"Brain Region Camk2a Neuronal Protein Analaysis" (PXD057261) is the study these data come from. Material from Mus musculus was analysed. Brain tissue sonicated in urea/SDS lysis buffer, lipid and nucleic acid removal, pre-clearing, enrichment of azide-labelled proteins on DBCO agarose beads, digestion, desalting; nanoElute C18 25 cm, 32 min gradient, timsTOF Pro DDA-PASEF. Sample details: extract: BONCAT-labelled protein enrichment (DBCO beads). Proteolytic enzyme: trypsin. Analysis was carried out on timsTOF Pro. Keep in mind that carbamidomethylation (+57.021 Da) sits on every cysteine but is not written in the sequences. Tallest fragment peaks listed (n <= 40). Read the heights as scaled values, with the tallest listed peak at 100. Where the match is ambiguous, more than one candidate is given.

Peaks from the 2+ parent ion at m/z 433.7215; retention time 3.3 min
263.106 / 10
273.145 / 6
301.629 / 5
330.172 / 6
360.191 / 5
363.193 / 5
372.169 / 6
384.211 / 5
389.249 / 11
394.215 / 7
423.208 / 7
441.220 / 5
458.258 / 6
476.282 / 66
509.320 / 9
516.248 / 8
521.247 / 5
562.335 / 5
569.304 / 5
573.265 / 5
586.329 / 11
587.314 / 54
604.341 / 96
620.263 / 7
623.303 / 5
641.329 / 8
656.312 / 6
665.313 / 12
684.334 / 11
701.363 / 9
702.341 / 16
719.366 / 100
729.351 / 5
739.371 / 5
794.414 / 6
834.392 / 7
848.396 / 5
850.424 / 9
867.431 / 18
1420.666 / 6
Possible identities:
1. FDQSGKGK - 0.99
Mass error: -1.1 ppm
Share of listed intensity explained: 65%
Cleavages seen: 4 of 7
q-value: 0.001
Protein match: Tubulin polymerization-promoting protein (Tppp, Q7TQD2)
Position in protein: 179-186
Species: Mus musculus
Measured neutral mass: 865.428 Da
Order taken from the database: G5-K8
Interpreted peaks: b2 263.11 | y7(2+) 360.19 | y4 389.25 | y5 476.28 | y6-H2O 586.33 | y6-NH3 587.31 | y6 604.34 | y7-H2O 701.36 | y7-NH3 702.34 | y7 719.37